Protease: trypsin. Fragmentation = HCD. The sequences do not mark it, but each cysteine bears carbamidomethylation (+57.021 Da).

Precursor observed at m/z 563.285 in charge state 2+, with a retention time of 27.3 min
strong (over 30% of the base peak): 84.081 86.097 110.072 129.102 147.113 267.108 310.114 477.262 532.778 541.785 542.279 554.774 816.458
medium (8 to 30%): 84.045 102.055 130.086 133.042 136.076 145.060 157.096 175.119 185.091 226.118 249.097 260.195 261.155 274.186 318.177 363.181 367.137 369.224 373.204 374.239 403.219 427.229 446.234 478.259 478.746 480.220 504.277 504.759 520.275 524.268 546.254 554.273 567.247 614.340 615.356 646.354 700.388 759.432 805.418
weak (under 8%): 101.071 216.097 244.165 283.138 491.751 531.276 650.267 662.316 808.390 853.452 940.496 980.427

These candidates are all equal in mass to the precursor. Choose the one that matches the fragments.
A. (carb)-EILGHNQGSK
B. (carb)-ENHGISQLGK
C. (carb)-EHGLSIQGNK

Answer: C

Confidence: secure
What each peak is: 477.262: y9²⁺; 129.102: y1-H2O; 110.072: immonium H; 816.458: y8; 147.113: y1; 84.081: immonium K-NH3; 86.097: immonium L/I; 310.114: b2; 554.774: parent-NH3²⁺; 646.354: y6; 367.137: b3; 130.086: y1-NH3; 318.177: y3; 480.220: b4; 102.055: immonium E; 84.045: immonium E-H2O; 145.060: a1; 759.432: y7; 554.273: parent-H2O²⁺; 446.234: y4; 261.155: y2; 567.247: b5; 808.390: b7; 101.071: immonium Q